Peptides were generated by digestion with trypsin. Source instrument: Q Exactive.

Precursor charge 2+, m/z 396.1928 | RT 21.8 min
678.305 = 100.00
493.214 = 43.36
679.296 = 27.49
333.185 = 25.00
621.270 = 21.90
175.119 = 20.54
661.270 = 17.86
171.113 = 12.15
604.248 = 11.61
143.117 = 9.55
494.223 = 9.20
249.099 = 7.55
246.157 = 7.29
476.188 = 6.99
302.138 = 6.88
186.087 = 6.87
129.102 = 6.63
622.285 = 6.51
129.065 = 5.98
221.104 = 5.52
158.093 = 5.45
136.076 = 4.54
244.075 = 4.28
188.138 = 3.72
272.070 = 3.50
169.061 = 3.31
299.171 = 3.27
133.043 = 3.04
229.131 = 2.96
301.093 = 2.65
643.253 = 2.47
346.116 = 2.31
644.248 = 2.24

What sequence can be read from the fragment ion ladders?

The uncharged mass of the precursor at m/z 396.1928 (2+) is 790.371 Da.

Here is the y series, read from the C-terminus and starting from water plus a proton (19.018):
y1 175.119: +156.101 = R
y2 246.157: +71.038 = A
y3 333.185: +87.028 = S
y4 493.214: +160.029 = C(+57.02)
y5 621.270: +128.056 = Q
y6 678.305: +57.035 = G
From: last y ion; to: whole peptide (MH+); difference: 113.07 = L/I

The b ions, taken from the N-terminus, build up from a proton (1.007):
b2 171.113: +170.106 = maybe A + V, or G + L/I; order not shown
b3 299.171: +128.058 = Q

Peptide matched to the spectrum: LGQC[Carbamidomethyl]SAR, computed mass 790.376 Da. These steps cannot tell L from I.

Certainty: 0.99
Marked peaks: {"immonium C(cam)": 133.043, "a2": 143.117, "y1-NH3": 158.093, "b2": 171.113, "y1": 175.119, "internal GQ": 186.087, "y2-NH3": 229.131, "y2": 246.157, "b3": 299.171, "y5-H2O++": 302.138, "y3": 333.185, "internal GQC[Carbamidomethyl]": 346.116, "y4-NH3": 476.188, "y4": 493.214, "y5-NH3": 604.248, "y5": 621.270, "y6-NH3": 661.270, "y6": 678.305}